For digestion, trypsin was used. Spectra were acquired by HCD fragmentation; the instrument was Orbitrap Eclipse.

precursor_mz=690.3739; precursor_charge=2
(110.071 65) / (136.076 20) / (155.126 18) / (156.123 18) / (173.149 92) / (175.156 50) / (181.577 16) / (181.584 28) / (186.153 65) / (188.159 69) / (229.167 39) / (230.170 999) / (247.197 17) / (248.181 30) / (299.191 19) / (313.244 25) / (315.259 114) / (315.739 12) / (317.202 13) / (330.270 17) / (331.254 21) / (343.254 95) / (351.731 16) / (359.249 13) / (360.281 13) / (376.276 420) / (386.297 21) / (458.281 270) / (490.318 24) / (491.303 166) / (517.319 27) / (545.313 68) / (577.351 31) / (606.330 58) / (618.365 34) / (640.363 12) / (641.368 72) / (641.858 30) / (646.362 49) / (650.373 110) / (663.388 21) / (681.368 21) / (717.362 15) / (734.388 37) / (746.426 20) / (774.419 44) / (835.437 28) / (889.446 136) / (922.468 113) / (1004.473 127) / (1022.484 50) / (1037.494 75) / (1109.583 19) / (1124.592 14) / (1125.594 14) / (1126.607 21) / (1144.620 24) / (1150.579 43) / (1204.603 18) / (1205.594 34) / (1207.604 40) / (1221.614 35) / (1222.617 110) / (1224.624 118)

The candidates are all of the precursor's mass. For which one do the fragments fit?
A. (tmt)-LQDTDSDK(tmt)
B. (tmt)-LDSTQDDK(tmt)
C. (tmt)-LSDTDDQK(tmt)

B. Matching the b and y ions to the spectrum gives 6 for A, 14 for B and 8 for C.

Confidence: secure, 99%
Interpreted peaks:
230.170 → tag ion
315.259 → a1
343.254 → b1
359.249 → y1-NH3
376.276 → y1
458.281 → b2
491.303 → y2
517.319 → a3
545.313 → b3
606.330 → y3
618.365 → a4
646.362 → b4
681.368 → prec-H2O^2+
717.362 → y4-NH3
734.388 → y4
746.426 → a5
774.419 → b5
835.437 → y5
889.446 → b6
922.468 → y6
1004.473 → b7
1037.494 → y7